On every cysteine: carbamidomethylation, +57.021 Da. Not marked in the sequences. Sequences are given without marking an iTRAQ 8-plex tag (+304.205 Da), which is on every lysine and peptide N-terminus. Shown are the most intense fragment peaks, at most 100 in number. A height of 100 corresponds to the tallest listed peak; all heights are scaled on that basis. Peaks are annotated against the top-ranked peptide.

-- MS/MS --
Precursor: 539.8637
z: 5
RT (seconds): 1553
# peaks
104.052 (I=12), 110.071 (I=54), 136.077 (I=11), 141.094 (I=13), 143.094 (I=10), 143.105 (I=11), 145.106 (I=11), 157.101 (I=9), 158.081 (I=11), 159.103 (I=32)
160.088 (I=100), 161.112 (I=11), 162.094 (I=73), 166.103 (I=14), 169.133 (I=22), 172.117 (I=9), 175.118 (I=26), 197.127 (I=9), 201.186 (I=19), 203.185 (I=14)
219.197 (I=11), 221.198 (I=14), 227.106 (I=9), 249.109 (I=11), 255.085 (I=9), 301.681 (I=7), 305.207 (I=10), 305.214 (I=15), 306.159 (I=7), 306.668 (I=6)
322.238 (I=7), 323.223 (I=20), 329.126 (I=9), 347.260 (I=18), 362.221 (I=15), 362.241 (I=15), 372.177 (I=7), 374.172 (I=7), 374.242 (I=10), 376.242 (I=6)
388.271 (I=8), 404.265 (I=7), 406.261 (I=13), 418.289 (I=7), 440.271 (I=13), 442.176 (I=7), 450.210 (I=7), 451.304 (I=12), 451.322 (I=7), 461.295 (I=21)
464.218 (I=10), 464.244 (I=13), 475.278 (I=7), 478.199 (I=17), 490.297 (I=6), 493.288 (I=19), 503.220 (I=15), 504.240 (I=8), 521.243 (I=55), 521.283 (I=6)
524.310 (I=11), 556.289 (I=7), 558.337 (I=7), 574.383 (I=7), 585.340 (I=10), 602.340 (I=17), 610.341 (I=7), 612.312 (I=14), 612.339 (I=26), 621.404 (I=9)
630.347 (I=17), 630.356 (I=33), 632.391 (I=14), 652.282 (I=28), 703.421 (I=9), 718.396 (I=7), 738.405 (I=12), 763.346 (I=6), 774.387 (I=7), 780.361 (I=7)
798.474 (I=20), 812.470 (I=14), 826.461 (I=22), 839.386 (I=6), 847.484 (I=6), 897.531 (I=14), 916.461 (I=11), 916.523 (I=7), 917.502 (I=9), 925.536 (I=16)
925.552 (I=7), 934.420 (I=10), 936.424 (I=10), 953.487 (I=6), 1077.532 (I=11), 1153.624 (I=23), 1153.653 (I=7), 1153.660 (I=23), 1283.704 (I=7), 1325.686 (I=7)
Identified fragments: y1 at 175.12, y2 at 306.16, y5 at 521.24, y6 at 652.28, y7 at 780.36, y9 at 934.42, b1 at 406.26, b2 at 493.29, b3 at 630.35, b5 at 826.46, b6 at 925.54, b8 at 1153.65, b2-H2O at 475.28, b3-H2O at 612.34, b3-H2O++ at 306.67, a5 at 798.47, int. PEHN at 478.20, imm M at 104.05, imm H at 110.07
Plausible peptides: {"TSHPVVIDMPEHNPGQMGGTMR": "firm"}
Molecular formula: C106[13C]7H183N34[15N]O35S3
Monoisotopic mass: 2694.2983 Da
Share of listed intensity explained: 26%
Bond coverage: 12 of 21
From protein: CTP synthase 1 (Ctps1, P70698)
Location: 428-449
Neutral mass: 2694.282 Da
Stretches of unproven order: P4-V5, I7-D8, M9-N13, P14-G15, G18-T20

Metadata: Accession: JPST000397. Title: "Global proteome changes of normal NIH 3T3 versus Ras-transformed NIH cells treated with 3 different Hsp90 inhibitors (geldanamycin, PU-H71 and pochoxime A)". Sample species: Mus musculus. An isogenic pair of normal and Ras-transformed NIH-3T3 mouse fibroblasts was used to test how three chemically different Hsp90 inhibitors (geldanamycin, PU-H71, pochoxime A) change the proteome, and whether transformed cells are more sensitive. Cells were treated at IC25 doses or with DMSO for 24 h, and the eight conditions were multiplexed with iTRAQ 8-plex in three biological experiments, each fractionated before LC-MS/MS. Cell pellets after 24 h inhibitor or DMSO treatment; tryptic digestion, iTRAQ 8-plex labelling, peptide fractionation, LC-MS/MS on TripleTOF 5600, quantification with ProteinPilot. Experimental condition: material: cultured fibroblast cells; time: 24 h treatment; medium: DMEM with 10% fetal bovine serum; mixed in run: normal NIH-3T3 and Ras-transformed NIH-3T3 cells treated with vehicle (DMSO), geldanamycin, PU-H71 or pochoxime A. Proteolysis was carried out with trypsin. The data come from TripleTOF 5600.